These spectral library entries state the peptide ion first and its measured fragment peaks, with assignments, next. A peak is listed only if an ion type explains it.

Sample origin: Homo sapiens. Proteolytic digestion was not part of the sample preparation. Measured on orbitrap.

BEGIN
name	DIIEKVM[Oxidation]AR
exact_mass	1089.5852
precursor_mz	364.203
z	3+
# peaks
84.044	11 <E-H2O immonium>,
84.081	17 <K-NH3 immonium>,
86.097	76 <L/I immonium>,
88.040	5 <a1>,
102.056	10 <E immonium>,
112.087	2 <R-NH3 immonium>,
175.119	11 <y1>,
201.124	100 <a2>,
229.118	6 <b2>,
246.156	4 <y2>,
329.194	7 <y3-CH4SO>,
393.194	8 <y3>,
428.262	12 <y4-CH4SO>,
492.262	21 <y4>,
556.361	18 <y5-CH4SO>,
603.328	6 <y5-NH3>,
620.355	49 <y5>,
685.399	11 <y6-CH4SO>,
731.388	31 <y6-H2O>,
749.404	28 <y6>,
798.484	9 <y7-CH4SO>,
862.484	27 <y7>
END
Match confidence: confident, 99%

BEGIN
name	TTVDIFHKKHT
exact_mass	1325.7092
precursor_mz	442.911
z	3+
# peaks
102.056	8 <y1-H2O>,
110.072	45 <H immonium>,
120.066	9 <y1>,
120.081	93 <F immonium>,
173.129	36 <int. TV-CO>,
175.106	64 <a2>,
183.113	11 <int. TV-H2O>,
185.092	22 <b2-H2O>,
187.108	8 <int. VD-CO>,
201.124	29 <int. TV>,
203.103	34 <b2>,
215.103	12 <int. VD>,
229.118	11 <int. DI>,
239.116	14 <y2-H2O>,
257.124	29 <y2>,
266.162	16 <int. HK>,
316.149	13 <int. TVD>,
328.185	11 <int. VDI>,
385.218	10 <y3>,
650.376	27 <y5>,
797.437	42 <y6>,
910.526	43 <y7>,
1007.546	19 <y8-H2O>,
1025.555	87 <y8>,
1106.610	27 <y9-H2O>,
1124.625	100 <y9>,
1207.659	9 <b10>,
1225.677	38 <y10>
END
Match confidence: confident, 99%

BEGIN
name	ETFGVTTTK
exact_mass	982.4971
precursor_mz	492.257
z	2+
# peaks
72.081	18 <V immonium>,
74.061	10 <T immonium>,
84.045	10 <E-H2O immonium>,
84.081	10 <K-NH3 immonium>,
102.056	16 <a1>,
120.081	100 <F immonium>,
129.103	24 <y1-H2O>,
147.113	11 <y1>,
157.097	3 <int. GV>,
183.112	3 <int. VT-H2O>,
201.123	4 <int. VT>,
203.103	15 <a2>,
205.097	4 <int. FG>,
213.087	16 <b2-H2O>,
230.150	4 <y2-H2O>,
231.098	8 <b2>,
248.161	17 <y2>,
349.209	9 <y3>,
360.152	11 <b3-H2O>,
377.213	5 <y7++>,
417.177	18 <b4-H2O>,
450.256	48 <y4>,
549.327	11 <y5>,
606.348	68 <y6>,
753.413	34 <y7>
END
Match confidence: confident, 99%

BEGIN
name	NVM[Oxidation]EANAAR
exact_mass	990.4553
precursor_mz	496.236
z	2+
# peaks
72.082	22 <V immonium>,
87.056	4 <a1>,
175.120	17 <y1>,
186.124	100 <a2>,
214.119	17 <b2>,
246.155	4 <y2>,
297.157	3 <b3-CH4SO>,
317.193	5 <y3>,
361.153	5 <b3>,
381.168	8 <y7-NH3++>,
431.238	15 <y4>,
502.273	34 <y5>,
613.304	5 <y6-H2O>,
631.316	60 <y6>,
714.354	97 <y7-CH4SO>,
778.354	72 <y7>,
813.418	7 <y8-CH4SO>,
877.415	3 <y8>
END
Match confidence: confident, 99%

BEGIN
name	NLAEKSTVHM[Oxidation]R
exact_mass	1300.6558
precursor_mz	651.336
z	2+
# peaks
175.120	5 <y1>,
200.140	36 <a2>,
211.108	2 <b2-NH3>,
228.135	35 <b2>,
282.144	4 <b3-NH3>,
299.172	18 <b3>,
322.156	3 <y2>,
395.215	5 <y3-CH4SO>,
428.214	7 <b4>,
459.212	7 <y3>,
493.247	1 <y8-H2O++>,
494.284	3 <y4-CH4SO>,
558.284	4 <y4>,
595.332	8 <y5-CH4SO>,
642.331	3 <precursor-H2O++>,
659.332	7 <y5>,
682.363	34 <y6-CH4SO>,
744.396	1 <b7>,
746.362	32 <y6>,
810.458	22 <y7-CH4SO>,
843.460	1 <b8>,
874.456	22 <y7>,
939.503	25 <y8-CH4SO>,
1003.501	25 <y8>,
1010.539	53 <y9-CH4SO>,
1074.537	42 <y9>,
1123.623	9 <y10-CH4SO>,
1187.622	7 <y10>,
1301.667	100 <precursor>
END
Match confidence: confident, 99%